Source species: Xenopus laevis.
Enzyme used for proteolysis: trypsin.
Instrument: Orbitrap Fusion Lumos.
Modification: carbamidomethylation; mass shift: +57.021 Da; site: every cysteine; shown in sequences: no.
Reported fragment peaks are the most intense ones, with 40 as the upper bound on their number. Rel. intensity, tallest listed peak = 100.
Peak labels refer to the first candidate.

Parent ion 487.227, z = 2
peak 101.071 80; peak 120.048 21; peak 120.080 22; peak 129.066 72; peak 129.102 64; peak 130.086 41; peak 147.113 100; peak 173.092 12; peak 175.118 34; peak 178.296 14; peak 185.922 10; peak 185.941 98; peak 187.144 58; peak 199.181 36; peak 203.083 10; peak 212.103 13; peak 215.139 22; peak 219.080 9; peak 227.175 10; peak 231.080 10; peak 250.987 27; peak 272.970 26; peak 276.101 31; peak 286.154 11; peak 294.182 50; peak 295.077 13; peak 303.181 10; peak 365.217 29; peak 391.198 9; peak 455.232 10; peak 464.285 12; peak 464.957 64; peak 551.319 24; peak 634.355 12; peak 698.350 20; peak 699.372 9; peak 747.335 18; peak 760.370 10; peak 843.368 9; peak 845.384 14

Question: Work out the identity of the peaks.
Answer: 147.113 -> y1 +K | 294.182 -> y2 +F | 365.217 -> y3 +A | 464.285 -> y4 +V | 551.319 -> y5 +S | 698.350 -> y6 +M(+15.99) | 845.384 -> y7 +M(+15.99) | 129.066 -> b2 +GA | 276.101 -> b3 +M(+15.99) | 129.102 -> y1-H2O | 130.086 -> y1-NH3 | 634.355 -> y6-CH4SO | 212.103 -> b3-CH4SO | 101.071 -> a2 | 219.080 -> internal AM(+15.99) | 295.077 -> internal M(+15.99)M(+15.99) | 120.080 -> imm. F

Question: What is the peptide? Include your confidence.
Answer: GAM(+15.99)M(+15.99)SVAFK, high

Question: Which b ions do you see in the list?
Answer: b2 and b3.

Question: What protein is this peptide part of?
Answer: Replication factor C subunit 1 (rfc1.L, A0A974DXM6), residues 775 to 783.

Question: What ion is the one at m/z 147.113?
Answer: What appears at m/z 147.113 is y1, namely the last residue (K), charge 1+.

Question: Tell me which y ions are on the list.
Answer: y1, y2, y3, y4, y5, y6 and y7.